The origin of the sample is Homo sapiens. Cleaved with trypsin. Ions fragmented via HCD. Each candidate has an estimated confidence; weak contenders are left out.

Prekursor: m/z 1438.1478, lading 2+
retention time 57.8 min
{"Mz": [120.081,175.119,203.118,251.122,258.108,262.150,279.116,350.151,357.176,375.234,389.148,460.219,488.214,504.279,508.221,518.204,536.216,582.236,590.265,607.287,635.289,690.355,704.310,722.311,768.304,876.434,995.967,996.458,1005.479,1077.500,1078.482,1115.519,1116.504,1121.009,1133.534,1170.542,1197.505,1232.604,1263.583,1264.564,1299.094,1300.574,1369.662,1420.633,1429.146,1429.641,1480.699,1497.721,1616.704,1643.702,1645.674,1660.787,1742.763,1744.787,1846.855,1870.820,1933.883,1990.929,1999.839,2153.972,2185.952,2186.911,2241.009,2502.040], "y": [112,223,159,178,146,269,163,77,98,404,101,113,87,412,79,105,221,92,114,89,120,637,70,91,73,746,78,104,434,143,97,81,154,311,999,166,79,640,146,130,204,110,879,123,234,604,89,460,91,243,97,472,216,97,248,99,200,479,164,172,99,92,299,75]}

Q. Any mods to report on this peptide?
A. Nope.

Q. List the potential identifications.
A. FMAGEVSYGSWYQHVQEWWELSR
ID confidence: almost certain, 99%
Lower-ranked matches: none close

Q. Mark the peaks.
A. 175.12 [y1], 262.15 [y2], 375.23 [y3], 504.28 [y4], 690.36 [y5], 876.43 [y6], 1005.48 [y7], 1133.53 [y8], 1232.60 [y9], 1369.66 [y10], 1497.72 [y11], 1660.79 [y12], 1846.86 [y13], 1933.88 [y14], 1990.93 [y15], 995.97 [y15^2], 2153.97 [y16], 1077.50 [y16^2], 2241.01 [y17], 1121.01 [y17^2], 1170.54 [y18^2], 1263.58 [y20^2], 1299.09 [y21^2], 279.12 [b2], 350.15 [b3], 536.22 [b5], 635.29 [b6], 722.31 [b7], 1643.70 [b14], 1742.76 [b15], 1870.82 [b16], 1999.84 [b17], 2185.95 [b18], 1115.52 [y8-H2O], 1116.50 [y8-NH3], 1480.70 [y11-NH3], 518.20 [b5-H2O], 704.31 [b7-H2O], 1197.51 [b11-H2O], 251.12 [a2], 508.22 [a5], 607.29 [a6], 1429.15 [precursor-H2O^2], 1429.64 [precursor-NH3^2], 258.11 [int(QE)], 357.18 [int(VQE)], 389.15 [int(MAGE)], 120.08 [F immonium]

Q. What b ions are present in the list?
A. b2, b3, b5, b6, b7, b14, b15, b16, b17 and b18.

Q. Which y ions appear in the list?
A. y1, y2, y3, y4, y5, y6, y7, y8, y9, y10, y11, y12, y13, y14, y15, y16, y17, y18, y20 and y21.

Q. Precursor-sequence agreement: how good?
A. That is an error of -1.7 ppm, since the calculated m/z is 1438.1503.